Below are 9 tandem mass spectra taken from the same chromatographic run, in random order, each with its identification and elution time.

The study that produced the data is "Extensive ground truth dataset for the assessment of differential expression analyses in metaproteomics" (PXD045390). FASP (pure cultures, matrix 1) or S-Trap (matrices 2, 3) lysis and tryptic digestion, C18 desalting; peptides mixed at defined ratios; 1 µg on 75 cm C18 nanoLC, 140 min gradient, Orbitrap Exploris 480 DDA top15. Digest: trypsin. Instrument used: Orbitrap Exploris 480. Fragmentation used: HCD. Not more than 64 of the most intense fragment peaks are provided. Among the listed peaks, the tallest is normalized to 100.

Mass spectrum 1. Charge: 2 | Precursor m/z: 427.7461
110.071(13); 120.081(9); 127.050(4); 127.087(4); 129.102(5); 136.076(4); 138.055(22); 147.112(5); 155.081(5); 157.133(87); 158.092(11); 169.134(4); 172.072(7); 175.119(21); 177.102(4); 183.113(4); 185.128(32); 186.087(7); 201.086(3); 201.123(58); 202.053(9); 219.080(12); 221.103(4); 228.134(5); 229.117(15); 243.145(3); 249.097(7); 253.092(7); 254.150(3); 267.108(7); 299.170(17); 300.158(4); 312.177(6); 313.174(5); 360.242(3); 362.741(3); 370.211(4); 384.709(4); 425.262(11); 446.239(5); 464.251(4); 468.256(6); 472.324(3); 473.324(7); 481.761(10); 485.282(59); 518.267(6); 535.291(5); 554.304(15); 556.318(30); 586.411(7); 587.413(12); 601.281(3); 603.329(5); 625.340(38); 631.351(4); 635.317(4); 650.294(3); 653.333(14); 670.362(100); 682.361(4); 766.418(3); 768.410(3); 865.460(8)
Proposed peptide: ALNAPNVR
Estimated probability: 0.90
Ions assigned:
670.36 y6
157.13 a2
485.28 y4
185.13 b2
556.32 y5
175.12 y1
299.17 b3
653.33 y6-NH3
158.09 y1-NH3
186.09 internal NA
468.26 y4-NH3
228.13 internal LN
370.21 b4
766.42 y7-NH3
243.15 y4(2+)
tR = 45.1 min

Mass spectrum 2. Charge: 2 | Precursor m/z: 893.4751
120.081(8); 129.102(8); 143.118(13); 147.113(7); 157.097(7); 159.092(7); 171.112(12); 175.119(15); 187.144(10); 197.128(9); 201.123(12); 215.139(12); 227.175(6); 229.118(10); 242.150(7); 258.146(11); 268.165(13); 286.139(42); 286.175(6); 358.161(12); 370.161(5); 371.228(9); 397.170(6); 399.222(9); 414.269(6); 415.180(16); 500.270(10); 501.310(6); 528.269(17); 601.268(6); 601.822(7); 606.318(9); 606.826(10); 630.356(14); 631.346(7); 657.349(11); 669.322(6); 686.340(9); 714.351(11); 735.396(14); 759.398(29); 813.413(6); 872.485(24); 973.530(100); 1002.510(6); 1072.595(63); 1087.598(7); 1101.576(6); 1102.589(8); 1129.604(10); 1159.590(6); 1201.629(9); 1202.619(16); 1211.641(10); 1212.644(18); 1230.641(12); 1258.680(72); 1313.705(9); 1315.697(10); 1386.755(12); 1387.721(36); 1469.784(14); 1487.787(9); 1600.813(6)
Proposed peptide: GIDLEWVTLEENVLR
Estimated probability: 0.99
Ions assigned:
973.53 y8
1258.68 y10
1072.60 y9
286.14 b3
1387.72 y11
759.40 y6
872.49 y7
528.27 b5
175.12 y1
630.36 y5
143.12 a2
358.16 internal DLE
215.14 internal TL
171.11 b2
201.12 internal VT
258.15 a3
714.35 b6
229.12 internal ID
187.14 internal TL-CO
500.27 a5
197.13 internal TL-H2O
399.22 b4
371.23 a4
159.09 immonium W
501.31 y4
813.41 b7
tR = 124.5 min

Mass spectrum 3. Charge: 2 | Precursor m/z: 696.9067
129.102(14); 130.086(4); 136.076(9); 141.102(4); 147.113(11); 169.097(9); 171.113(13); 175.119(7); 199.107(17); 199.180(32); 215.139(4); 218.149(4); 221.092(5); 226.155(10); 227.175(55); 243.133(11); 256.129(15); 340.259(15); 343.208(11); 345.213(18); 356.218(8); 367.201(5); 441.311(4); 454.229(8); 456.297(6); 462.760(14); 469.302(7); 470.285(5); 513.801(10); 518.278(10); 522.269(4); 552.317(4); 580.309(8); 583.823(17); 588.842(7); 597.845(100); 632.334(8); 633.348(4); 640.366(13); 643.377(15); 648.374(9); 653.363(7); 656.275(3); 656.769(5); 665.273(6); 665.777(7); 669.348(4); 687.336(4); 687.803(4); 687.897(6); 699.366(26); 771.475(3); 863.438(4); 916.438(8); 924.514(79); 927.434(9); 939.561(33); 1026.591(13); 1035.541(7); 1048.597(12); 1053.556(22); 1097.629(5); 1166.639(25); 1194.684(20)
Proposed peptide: ILIEPKPQEPTK
Estimated probability: 0.98
Ions assigned:
924.51 y8
227.18 b2
199.18 a2
699.37 y6
1166.64 y10
1053.56 y9
345.21 y3
583.82 y10(2+)
199.11 internal PT
340.26 b3
129.10 y1-H2O
462.76 y8(2+)
640.37 y11(2+)
171.11 internal PT-CO
1048.60 b9
243.13 internal IE
147.11 y1
518.28 y9-H2O(2+)
226.16 internal PK
356.22 internal LIE
580.31 internal PKPQE
469.30 b4
1035.54 y9-H2O
687.90 precursor-H2O(2+)
215.14 internal IE-CO
130.09 y1-NH3
tR = 58.7 min

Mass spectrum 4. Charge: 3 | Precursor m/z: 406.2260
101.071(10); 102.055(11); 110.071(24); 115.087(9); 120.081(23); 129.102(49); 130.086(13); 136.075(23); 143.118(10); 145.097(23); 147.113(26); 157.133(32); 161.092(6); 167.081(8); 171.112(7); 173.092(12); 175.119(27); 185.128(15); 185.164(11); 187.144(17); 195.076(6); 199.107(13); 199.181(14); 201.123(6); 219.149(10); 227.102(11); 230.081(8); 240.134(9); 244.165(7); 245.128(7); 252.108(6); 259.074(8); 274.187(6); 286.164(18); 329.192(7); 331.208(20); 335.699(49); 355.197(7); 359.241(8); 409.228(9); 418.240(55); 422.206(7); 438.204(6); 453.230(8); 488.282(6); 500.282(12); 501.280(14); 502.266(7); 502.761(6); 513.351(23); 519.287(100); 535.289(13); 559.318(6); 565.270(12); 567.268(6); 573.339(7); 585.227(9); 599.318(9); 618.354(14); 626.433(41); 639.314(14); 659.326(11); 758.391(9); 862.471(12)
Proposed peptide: PEKPFVTSGVR
Estimated probability: 0.99
Ions assigned:
519.29 y5
418.24 y4
175.12 y1
120.08 immonium F
331.21 y3
501.28 y5-H2O
618.35 y6
199.11 a2
862.47 y8
227.10 b2
102.06 immonium E
599.32 b5
502.27 y5-NH3
355.20 b3
274.19 y2
tR = 44.7 min

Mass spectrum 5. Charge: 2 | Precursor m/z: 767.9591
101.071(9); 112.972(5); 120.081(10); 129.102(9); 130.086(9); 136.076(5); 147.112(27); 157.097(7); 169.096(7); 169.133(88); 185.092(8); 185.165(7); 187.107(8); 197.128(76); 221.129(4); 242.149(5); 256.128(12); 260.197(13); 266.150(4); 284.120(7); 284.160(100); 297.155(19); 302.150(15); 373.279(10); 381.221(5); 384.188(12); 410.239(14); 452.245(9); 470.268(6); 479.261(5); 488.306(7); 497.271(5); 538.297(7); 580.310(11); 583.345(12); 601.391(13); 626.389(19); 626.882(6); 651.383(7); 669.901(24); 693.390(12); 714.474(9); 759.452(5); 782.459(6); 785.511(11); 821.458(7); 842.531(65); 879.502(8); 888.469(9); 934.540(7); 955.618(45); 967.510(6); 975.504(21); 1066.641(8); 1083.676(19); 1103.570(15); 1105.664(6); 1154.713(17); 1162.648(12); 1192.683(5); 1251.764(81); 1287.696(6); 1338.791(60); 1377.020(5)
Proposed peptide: PVSPAQLGAIIDLIK
Estimated probability: 0.99
Ions assigned:
284.16 b3
169.13 a2
1251.76 y12
197.13 b2
842.53 y8
1338.79 y13
955.62 y9
147.11 y1
669.90 y13(2+)
1083.68 y10
626.39 y12(2+)
297.16 internal PAQ
1154.71 y11
410.24 internal PAQL
260.20 y2
601.39 y5
384.19 internal SPAQ
1162.65 b12
693.39 b7
256.13 internal SPA
785.51 y7
580.31 b6
373.28 y3
452.25 b5
714.47 y6
130.09 y1-NH3
101.07 immonium Q
129.10 y1-H2O
187.11 internal VS
185.09 internal SP
1066.64 y10-NH3
538.30 internal PAQLGA
934.54 b10
169.10 internal PA
821.46 b9
488.31 y4
157.10 internal SP-CO
759.45 precursor-NH3(2+)
242.15 internal QL
266.15 b3-H2O
tR = 130.7 min

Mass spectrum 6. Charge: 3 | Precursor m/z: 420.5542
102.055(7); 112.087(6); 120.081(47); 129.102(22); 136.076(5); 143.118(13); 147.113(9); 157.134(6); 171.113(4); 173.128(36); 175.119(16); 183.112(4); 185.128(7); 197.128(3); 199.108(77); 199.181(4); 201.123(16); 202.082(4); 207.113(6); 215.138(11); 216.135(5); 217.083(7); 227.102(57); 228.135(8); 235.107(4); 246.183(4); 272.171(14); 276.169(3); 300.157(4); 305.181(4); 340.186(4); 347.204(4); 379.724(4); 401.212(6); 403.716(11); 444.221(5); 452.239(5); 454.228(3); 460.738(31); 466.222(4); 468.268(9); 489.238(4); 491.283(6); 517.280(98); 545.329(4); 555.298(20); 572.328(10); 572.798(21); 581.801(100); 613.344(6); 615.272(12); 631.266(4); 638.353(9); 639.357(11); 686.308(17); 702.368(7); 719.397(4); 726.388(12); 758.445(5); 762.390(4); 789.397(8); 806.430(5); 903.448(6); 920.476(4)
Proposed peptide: PELNSFSGRPR
Estimated probability: 0.99
Ions assigned:
581.80 y10(2+)
517.28 y9(2+)
199.11 a2
227.10 b2
120.08 immonium F
460.74 y8(2+)
572.80 y10-H2O(2+)
555.30 y5-NH3
175.12 y1
272.17 y2
403.72 y7(2+)
572.33 y5
468.27 y4-NH3
789.40 y7-NH3
228.14 internal LN
702.37 y6-NH3
102.06 immonium E
903.45 y8-NH3
207.11 internal SF-CO
112.09 immonium R-NH3
806.43 y7
340.19 b3
719.40 y6
202.08 internal NS
235.11 internal SF
920.48 y8
454.23 b4
tR = 60.2 min

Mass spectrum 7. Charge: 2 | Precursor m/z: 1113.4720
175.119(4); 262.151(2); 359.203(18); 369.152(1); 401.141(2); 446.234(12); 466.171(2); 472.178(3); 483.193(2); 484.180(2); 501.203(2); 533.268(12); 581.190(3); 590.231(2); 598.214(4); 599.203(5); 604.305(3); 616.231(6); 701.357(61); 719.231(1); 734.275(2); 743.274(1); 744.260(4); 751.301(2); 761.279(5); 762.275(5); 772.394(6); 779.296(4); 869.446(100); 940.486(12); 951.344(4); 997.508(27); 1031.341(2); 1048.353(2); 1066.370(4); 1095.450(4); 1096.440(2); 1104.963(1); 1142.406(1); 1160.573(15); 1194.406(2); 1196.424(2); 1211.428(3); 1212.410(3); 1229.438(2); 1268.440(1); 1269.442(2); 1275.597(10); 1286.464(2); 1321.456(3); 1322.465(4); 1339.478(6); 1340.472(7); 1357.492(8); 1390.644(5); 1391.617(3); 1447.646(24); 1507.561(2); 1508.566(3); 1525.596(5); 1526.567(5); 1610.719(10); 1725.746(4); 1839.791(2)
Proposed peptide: GSGAGGNDYGDDYGAPAPASSPSR
Estimated probability: 0.85
Ions assigned:
869.45 y9
701.36 y7
997.51 y11
1447.65 y15
359.20 y3
1160.57 y12
940.49 y10
533.27 y5
446.23 y4
1275.60 y13
1610.72 y16
1357.49 b15
1340.47 b15-NH3
772.39 y8
616.23 b8
1339.48 b15-H2O
762.28 b9-NH3
1525.60 b17
761.28 b9-H2O
599.20 b8-NH3
779.30 b9
175.12 y1
951.34 b11
1725.75 y17
1066.37 b12
1211.43 b13-H2O
1212.41 b13-NH3
1508.57 b17-NH3
604.31 y6
484.18 b7-NH3
1229.44 b13
1269.44 b14-NH3
262.15 y2
1048.35 b12-H2O
1507.56 b17-H2O
1286.46 b14
751.30 a9
501.20 b7
1839.79 y18
483.19 b7-H2O
1268.44 b14-H2O
1104.96 precursor-NH3(2+)
369.15 b6-H2O
tR = 58.4 min

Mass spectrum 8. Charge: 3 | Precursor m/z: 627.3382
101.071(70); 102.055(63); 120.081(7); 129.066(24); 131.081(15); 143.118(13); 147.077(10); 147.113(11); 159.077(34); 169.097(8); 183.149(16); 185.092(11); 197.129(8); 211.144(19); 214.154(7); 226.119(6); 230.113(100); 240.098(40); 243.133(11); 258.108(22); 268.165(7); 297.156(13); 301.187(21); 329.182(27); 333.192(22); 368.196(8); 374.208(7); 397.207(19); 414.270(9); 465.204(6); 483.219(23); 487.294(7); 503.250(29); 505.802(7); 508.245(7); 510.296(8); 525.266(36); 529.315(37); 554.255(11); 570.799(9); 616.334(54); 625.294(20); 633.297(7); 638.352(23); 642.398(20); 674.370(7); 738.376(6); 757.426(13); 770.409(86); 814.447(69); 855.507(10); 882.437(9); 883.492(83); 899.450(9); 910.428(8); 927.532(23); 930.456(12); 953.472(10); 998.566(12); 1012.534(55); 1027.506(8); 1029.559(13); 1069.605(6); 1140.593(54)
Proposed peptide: SAAVPAGAADAALGDLPVWK
Estimated probability: 0.99
Ions assigned:
230.11 b3
814.45 y7
529.32 y4
159.08 b2
329.18 b4
483.22 internal PAGAAD
927.53 y8
258.11 internal AAD
333.19 y2
301.19 a4
642.40 y5
131.08 a2
297.16 internal PAGA
757.43 y6
998.57 y9
147.11 y1
953.47 b12
882.44 b11
368.20 internal PAGAA
268.17 internal AVP
226.12 internal PAG
1069.61 y10
tR = 116.0 min

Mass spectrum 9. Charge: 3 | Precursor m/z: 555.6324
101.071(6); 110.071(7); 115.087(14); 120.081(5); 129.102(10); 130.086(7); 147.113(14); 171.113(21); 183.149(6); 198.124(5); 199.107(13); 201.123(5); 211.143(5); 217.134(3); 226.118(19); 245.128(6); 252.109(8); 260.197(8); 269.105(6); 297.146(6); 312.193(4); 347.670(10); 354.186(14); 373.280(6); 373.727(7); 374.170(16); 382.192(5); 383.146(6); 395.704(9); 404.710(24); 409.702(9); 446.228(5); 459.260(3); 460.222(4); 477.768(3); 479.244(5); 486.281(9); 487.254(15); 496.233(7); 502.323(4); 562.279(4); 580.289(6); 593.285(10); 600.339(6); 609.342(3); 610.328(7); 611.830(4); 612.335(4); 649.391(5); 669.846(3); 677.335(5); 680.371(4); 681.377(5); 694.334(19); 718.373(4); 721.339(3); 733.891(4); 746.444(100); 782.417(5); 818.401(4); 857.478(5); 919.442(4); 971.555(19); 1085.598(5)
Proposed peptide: TPLMHNPQPFEILK
Estimated probability: 0.99
Ions assigned:
746.44 y6
171.11 a2
226.12 internal PQ
971.56 y8
694.33 b6
374.17 internal PFE
487.25 internal PFEI
147.11 y1
199.11 b2
593.29 internal PLMHN
347.67 b6(2+)
129.10 y1-H2O
486.28 y8(2+)
252.11 internal HN
260.20 y2
130.09 y1-NH3
110.07 immonium H
373.73 y6(2+)
496.23 internal LMHN
580.29 b5
373.28 y3
101.07 immonium Q
600.34 internal PFEIL
183.15 internal PL-CO
245.13 internal PF
383.15 internal MHN
269.11 internal MH
479.24 internal PLMH
782.42 y13(2+)
120.08 immonium F
1085.60 y9
857.48 y7-NH3
382.19 internal LMH
211.14 internal PL
649.39 y5
198.12 internal PQ-CO
502.32 y4
562.28 b5-H2O
919.44 b8
312.19 b3
460.22 b8(2+)
612.34 y10(2+) M+1
611.83 y10(2+)
733.89 y12(2+)
217.13 internal PF-CO
477.77 y8-NH3(2+)
tR = 106.5 min